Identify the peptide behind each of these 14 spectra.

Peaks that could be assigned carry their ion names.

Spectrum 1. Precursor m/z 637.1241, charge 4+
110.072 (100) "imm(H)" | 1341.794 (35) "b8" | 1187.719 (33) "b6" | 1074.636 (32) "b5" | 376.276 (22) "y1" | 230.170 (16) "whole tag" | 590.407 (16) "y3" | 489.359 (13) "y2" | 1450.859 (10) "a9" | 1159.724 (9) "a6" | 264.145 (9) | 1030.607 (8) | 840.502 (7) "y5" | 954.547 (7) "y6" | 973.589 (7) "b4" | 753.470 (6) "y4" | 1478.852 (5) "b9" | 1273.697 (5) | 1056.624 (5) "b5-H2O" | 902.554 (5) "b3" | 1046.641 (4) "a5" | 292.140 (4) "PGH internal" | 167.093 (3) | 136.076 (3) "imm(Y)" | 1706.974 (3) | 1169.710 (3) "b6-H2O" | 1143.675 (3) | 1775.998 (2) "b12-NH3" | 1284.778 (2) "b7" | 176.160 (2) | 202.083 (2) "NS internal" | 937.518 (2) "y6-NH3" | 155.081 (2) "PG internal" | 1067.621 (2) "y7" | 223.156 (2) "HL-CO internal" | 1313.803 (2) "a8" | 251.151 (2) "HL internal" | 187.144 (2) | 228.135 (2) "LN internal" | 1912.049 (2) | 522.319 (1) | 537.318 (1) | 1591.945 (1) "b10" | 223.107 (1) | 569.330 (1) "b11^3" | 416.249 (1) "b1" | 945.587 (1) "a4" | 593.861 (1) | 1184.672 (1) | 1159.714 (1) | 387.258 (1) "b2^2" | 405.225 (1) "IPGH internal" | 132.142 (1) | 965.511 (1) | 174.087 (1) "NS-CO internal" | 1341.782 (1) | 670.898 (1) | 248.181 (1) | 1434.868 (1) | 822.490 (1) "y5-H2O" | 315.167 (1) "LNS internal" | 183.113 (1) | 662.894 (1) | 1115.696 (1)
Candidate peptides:
#1 [TMT6plex]-WK[TMT6plex]EATIPGHLNSYTIK[TMT6plex] [99%]
Chemical formula: C110[13C]12H192N25[15N]3O30
Calculated mass: 2544.4673 Da
Backbone bonds with an ion: 15 of 15
Protein: Fibronectin (FN1, P02751)
Order taken from the database: none

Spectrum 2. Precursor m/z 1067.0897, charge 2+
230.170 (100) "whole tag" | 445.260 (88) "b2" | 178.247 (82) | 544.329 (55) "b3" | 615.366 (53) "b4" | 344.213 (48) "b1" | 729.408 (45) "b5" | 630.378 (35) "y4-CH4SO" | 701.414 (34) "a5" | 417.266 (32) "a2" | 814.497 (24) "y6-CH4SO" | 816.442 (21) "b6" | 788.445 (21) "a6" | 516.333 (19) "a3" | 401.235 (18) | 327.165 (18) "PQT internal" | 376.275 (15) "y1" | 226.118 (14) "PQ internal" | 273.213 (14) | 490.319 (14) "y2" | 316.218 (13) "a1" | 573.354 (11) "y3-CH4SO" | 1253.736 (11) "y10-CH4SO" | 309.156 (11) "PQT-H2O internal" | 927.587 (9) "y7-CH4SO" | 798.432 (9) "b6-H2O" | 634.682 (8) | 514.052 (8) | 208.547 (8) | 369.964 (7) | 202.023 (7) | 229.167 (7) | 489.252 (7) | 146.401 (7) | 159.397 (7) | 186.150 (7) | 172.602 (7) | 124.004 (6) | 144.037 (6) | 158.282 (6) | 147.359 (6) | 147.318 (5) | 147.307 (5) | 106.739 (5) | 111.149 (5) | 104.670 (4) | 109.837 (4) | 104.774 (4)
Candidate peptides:
#1 [TMT6plex]-NTVANSPQTLLAGM[Oxidation]NK[TMT6plex] [99%]
Chemical formula: C85[13C]8H159N23[15N]2O29S
Calculated mass: 2132.1665 Da
Backbone bonds with an ion: 8 of 15
Protein: ATP-binding cassette sub-family E member 1 (ABCE1, P61221)
Order taken from the database: P7-M14

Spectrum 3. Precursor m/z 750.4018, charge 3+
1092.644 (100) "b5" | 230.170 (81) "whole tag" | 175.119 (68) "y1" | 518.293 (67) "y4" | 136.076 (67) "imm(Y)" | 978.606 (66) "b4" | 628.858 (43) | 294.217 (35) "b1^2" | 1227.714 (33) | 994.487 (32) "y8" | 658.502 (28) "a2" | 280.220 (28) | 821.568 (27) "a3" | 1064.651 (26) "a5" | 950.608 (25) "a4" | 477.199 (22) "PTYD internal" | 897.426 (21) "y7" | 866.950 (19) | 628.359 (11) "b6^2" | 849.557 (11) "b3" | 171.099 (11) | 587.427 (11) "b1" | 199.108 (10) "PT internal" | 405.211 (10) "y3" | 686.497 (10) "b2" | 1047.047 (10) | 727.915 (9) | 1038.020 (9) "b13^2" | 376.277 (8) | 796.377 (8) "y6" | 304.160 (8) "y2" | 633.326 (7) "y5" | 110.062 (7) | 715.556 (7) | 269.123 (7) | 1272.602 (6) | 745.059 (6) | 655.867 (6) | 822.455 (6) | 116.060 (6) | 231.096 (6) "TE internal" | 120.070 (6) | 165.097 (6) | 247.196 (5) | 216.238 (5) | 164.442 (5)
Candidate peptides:
#1 [TMT6plex]-K[TMT6plex]VYENYPTYDLTER [99%]
Chemical formula: C97[13C]8H159N21[15N]2O31
Calculated mass: 2248.1781 Da
Backbone bonds with an ion: 13 of 13
Protein: Protein DEK (DEK, P35659)
Order taken from the database: none

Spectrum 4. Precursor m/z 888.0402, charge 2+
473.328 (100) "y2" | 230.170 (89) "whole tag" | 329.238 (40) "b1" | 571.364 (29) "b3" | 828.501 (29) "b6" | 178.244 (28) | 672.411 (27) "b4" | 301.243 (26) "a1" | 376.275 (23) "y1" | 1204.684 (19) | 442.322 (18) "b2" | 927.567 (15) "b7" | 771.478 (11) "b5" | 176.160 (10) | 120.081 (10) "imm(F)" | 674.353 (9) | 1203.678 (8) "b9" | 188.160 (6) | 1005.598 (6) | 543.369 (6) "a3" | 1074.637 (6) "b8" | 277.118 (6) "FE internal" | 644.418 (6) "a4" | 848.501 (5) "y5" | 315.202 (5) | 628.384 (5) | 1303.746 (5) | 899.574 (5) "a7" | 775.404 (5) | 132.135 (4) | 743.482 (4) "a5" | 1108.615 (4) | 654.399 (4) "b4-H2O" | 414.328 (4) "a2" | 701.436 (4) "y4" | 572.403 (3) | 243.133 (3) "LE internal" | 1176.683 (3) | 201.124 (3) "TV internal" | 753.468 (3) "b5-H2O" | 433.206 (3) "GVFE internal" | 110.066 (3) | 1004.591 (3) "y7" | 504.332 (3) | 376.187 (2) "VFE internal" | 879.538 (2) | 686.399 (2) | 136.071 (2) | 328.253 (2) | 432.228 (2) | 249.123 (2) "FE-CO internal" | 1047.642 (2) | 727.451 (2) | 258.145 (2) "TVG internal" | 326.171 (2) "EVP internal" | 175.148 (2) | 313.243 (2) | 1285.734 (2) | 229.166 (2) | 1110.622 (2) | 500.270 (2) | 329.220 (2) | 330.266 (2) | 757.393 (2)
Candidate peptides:
#1 [TMT6plex]-VLETVGVFEVPK[TMT6plex] [99%]
Chemical formula: C78[13C]8H141N15[15N]2O22
Calculated mass: 1774.0646 Da
Backbone bonds with an ion: 11 of 11
Protein: Polymerase delta-interacting protein 2 (POLDIP2, Q9Y2S7)
Order taken from the database: none

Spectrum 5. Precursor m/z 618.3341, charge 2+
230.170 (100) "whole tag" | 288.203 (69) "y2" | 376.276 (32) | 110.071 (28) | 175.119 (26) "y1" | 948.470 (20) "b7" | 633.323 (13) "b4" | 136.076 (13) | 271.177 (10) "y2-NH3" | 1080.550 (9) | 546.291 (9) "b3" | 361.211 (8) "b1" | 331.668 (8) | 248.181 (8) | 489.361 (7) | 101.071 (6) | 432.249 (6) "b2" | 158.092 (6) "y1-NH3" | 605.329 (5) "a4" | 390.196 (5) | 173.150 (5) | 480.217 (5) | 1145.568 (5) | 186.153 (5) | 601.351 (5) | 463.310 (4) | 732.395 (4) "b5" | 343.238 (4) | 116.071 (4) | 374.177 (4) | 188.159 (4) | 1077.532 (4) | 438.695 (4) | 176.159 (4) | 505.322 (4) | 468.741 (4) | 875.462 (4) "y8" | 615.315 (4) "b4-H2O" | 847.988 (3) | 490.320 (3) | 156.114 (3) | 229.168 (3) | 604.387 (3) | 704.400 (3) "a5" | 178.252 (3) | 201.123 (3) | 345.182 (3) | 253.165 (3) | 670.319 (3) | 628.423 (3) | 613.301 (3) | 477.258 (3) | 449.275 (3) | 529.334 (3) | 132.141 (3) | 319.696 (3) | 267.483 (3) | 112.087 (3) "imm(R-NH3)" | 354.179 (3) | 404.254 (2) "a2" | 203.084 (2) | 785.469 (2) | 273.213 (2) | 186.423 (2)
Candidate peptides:
#1 [TMT6plex]-MANSVTDLR [99%]
Chemical formula: C48[13C]4H91N14[15N]O17S
Calculated mass: 1234.6543 Da
Backbone bonds with an ion: 7 of 8
Protein: N-alpha-acetyltransferase 35, NatC auxiliary subunit (NAA35, Q5VZE5)
Order taken from the database: T6-D7

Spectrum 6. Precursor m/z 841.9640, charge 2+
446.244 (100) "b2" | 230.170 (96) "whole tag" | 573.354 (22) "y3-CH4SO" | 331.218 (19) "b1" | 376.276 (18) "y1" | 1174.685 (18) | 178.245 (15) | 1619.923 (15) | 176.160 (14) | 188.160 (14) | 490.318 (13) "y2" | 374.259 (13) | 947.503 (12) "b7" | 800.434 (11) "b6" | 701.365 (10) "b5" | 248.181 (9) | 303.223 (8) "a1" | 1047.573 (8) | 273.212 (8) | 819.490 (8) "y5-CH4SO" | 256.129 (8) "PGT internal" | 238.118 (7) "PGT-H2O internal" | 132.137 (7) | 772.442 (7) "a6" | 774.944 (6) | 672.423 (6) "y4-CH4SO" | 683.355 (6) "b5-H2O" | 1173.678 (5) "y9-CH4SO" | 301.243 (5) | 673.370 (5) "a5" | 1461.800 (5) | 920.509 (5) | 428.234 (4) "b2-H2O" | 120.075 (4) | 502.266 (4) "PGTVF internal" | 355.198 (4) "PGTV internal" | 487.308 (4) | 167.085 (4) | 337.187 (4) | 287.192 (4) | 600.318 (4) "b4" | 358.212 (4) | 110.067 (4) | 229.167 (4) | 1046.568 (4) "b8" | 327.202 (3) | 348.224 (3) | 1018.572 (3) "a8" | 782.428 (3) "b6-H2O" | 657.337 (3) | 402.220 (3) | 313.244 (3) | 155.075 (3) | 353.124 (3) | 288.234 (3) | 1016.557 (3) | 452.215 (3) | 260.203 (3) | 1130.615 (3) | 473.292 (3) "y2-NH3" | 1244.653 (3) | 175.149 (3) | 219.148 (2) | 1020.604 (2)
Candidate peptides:
#1 [TMT6plex]-TDPGTVFVM[Oxidation]NK[TMT6plex] [99%]
Chemical formula: C69[13C]8H125N15[15N]2O22S
Calculated mass: 1681.9115 Da
Backbone bonds with an ion: 9 of 10
Protein: Large ribosomal subunit protein mL39 (MRPL39, Q9NYK5)
Order taken from the database: P3-G4

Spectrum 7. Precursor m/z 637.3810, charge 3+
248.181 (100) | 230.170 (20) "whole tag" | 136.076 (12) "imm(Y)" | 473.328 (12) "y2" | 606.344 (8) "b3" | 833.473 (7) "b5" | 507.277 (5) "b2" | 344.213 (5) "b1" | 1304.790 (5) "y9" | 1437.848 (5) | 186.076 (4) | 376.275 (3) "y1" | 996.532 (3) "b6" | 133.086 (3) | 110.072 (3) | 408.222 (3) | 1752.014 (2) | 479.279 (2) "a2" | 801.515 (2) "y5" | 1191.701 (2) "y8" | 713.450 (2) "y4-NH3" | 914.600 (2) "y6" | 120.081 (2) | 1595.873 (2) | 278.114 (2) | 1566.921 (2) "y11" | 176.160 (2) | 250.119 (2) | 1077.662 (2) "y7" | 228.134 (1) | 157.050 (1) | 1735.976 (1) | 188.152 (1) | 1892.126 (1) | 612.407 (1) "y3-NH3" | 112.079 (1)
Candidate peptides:
#1 [TMT6plex]-NYVLNYLATRPK[TMT6plex] [99%]
Chemical formula: C83[13C]8H146N20[15N]2O22
Calculated mass: 1909.1191 Da
Backbone bonds with an ion: 9 of 11
Protein: Exportin-7 (XPO7, Q9UIA9)
Order taken from the database: A8-R10

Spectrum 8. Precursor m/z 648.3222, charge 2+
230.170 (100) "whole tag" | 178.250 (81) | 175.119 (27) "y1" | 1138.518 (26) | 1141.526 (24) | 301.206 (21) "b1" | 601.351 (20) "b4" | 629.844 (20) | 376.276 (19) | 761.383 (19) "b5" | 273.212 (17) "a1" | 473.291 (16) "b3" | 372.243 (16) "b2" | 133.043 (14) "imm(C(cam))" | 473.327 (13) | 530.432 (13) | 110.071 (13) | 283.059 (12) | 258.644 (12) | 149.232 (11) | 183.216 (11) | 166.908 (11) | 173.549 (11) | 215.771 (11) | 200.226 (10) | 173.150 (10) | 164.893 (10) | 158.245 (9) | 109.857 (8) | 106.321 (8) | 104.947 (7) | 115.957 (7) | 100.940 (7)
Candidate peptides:
#1 [TMT6plex]-AATQC[Carbamidomethyl]LSC[Carbamidomethyl]R [99%]
Chemical formula: C48[13C]4H91N16[15N]O17S2
Calculated mass: 1294.6325 Da
Backbone bonds with an ion: 6 of 8
Protein: Proprotein convertase subtilisin/kexin type 6 (PCSK6, P29122)
Order taken from the database: L6-C8

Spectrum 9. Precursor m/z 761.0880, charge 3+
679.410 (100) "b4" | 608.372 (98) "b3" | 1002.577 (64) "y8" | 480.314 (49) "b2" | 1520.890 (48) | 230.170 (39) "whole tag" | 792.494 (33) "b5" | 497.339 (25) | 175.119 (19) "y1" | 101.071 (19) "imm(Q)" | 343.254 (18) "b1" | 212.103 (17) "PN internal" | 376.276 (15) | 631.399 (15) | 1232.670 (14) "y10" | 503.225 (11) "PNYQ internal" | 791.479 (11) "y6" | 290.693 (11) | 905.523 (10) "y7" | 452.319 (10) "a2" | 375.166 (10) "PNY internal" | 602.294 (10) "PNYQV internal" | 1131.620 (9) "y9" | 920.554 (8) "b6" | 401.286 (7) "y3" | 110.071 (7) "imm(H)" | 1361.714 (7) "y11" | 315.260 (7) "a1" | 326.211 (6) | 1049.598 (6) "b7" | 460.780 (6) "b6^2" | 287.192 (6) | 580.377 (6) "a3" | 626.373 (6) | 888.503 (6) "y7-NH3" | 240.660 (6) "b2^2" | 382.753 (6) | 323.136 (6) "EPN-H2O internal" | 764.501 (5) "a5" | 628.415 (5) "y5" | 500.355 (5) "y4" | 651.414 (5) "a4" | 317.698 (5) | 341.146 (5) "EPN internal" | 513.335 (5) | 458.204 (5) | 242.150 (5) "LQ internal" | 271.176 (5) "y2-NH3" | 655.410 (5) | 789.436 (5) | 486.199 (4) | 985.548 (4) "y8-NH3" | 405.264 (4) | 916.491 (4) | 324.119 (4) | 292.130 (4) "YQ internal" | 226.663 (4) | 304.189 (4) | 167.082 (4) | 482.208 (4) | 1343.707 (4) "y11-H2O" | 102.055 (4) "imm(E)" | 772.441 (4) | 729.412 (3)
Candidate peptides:
#1 [TMT6plex]-LHQALQETEPNYQVLIR [99%]
Chemical formula: C99[13C]4H166N27[15N]O30
Calculated mass: 2280.2429 Da
Backbone bonds with an ion: 15 of 16
Protein: Annexin A9 (ANXA9, O76027)
Order taken from the database: none

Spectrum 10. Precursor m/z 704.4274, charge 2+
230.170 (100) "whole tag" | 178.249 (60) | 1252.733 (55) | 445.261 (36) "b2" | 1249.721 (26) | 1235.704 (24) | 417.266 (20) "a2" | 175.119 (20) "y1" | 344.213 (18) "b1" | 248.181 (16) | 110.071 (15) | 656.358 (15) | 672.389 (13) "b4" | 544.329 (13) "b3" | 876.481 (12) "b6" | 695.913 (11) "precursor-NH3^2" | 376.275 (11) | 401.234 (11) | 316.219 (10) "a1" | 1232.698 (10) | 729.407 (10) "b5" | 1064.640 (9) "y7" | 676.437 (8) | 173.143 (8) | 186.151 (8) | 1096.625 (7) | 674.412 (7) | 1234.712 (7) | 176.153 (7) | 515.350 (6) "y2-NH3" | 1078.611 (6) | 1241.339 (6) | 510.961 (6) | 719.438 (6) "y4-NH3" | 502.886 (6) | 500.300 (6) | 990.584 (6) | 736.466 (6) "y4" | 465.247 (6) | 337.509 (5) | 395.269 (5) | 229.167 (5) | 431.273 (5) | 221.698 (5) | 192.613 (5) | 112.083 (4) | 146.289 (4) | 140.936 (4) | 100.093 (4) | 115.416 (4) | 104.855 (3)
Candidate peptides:
#1 [TMT6plex]-NTVQGFK[TMT6plex]R [99%]
Chemical formula: C57[13C]8H108N16[15N]2O16
Calculated mass: 1406.8400 Da
Backbone bonds with an ion: 7 of 7
Protein: Heat shock 70 kDa protein 4 (HSPA4, P34932)
Order taken from the database: none

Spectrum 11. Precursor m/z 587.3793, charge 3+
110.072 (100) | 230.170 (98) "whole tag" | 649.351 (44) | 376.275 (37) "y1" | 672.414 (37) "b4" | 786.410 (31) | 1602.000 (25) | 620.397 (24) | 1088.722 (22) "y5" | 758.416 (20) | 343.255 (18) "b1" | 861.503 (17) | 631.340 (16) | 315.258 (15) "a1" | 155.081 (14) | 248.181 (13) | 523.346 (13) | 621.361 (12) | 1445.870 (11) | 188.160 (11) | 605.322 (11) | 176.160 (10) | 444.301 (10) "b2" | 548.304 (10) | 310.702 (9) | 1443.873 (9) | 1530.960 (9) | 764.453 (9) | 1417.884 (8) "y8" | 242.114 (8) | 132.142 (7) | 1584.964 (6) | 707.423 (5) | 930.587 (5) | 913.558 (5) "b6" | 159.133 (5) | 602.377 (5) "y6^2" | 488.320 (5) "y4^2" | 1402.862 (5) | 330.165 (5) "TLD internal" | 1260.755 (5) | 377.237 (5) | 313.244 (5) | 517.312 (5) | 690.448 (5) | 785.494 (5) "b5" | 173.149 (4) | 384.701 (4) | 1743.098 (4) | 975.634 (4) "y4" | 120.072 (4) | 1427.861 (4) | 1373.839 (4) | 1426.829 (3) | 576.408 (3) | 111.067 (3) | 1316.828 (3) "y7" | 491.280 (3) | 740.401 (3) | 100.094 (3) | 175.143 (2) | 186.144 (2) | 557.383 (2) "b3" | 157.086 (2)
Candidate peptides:
#1 [TMT6plex]-LTLDIQNK[TMT6plex]K[TMT6plex] [99%]
Chemical formula: C71[13C]12H145N16[15N]3O21
Calculated mass: 1759.1176 Da
Backbone bonds with an ion: 7 of 8
Protein: Apolipoprotein B-100 (APOB, P04114)
Order taken from the database: N7-K8

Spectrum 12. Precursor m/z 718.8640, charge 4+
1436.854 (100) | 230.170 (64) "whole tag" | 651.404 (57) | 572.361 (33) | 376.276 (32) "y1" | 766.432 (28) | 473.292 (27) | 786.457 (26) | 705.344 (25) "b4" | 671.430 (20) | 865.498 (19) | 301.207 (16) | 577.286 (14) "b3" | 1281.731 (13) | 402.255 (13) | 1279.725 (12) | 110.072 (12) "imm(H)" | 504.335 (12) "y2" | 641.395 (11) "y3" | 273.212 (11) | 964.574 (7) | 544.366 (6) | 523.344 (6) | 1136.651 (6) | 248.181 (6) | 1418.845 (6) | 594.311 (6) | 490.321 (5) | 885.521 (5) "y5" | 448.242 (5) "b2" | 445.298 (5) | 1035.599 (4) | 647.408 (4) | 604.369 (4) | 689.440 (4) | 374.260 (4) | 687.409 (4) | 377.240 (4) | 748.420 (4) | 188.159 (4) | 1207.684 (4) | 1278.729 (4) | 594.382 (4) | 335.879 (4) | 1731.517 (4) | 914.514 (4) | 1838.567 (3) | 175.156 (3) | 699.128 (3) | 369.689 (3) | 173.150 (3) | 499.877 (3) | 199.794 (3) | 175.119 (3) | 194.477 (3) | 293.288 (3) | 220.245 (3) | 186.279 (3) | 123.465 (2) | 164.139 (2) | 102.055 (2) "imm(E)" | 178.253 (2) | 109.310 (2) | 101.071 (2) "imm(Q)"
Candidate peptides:
#1 [TMT6plex]-SMEQLTSSLNEGENTHMIHQK[TMT6plex] [90%]
Chemical formula: C114[13C]8H200N32[15N]2O41S2
Calculated mass: 2871.4261 Da
Backbone bonds with an ion: 7 of 20
Protein: Elongation factor-like GTPase 1 (EFL1, Q7Z2Z2)
Order taken from the database: S1-M2, L5-H16, M17-I18

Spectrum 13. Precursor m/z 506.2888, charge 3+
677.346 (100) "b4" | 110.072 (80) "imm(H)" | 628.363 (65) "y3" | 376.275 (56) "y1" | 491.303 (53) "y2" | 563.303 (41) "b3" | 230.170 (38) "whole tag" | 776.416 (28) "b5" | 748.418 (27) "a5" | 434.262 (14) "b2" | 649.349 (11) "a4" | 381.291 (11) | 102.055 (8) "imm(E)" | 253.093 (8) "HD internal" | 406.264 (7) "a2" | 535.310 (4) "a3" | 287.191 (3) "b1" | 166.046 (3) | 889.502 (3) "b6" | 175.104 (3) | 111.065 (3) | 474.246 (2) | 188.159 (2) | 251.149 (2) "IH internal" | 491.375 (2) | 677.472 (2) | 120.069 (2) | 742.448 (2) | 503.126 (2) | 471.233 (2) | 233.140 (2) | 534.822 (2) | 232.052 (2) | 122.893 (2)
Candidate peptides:
#1 [TMT6plex]-GFENVIHDK[TMT6plex] [99%]
Chemical formula: C63[13C]8H111N15[15N]2O19
Calculated mass: 1515.8451 Da
Backbone bonds with an ion: 8 of 8
Protein: Nuclear autoantigen Sp-100 (SP100, P23497)
Order taken from the database: none

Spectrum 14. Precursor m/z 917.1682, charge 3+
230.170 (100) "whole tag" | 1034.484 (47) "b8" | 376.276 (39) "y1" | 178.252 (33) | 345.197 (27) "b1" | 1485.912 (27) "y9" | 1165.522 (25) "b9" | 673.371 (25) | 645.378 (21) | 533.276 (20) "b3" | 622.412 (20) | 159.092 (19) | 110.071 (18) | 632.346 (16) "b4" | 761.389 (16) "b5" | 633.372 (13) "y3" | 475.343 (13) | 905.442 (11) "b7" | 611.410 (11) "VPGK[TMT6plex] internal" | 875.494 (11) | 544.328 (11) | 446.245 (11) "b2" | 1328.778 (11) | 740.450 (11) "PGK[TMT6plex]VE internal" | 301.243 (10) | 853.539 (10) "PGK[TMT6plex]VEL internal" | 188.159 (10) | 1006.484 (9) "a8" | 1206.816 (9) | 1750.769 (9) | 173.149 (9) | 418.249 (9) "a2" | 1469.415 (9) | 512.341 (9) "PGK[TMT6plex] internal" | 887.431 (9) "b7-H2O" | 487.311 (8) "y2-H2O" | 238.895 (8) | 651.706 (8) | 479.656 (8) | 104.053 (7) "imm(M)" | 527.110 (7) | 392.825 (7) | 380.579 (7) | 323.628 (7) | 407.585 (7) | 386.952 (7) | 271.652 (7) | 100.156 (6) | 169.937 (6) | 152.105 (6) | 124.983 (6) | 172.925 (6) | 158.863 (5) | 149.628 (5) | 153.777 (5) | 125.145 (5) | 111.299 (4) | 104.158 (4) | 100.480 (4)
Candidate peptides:
#1 [TMT6plex]-DTSVEGSEMVPGK[TMT6plex]VELQEK[TMT6plex] [99%]
Chemical formula: C110[13C]12H204N25[15N]3O40S
Calculated mass: 2748.4824 Da
Backbone bonds with an ion: 11 of 18
Protein: Regulator of chromosome condensation (RCC1, P18754)
Order taken from the database: G6-S7, P11-L16, Q17-E18

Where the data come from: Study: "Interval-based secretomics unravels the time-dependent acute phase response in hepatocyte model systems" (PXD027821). The material is from Homo sapiens. Proteins were digested with trypsin. Analysis was carried out on Q Exactive.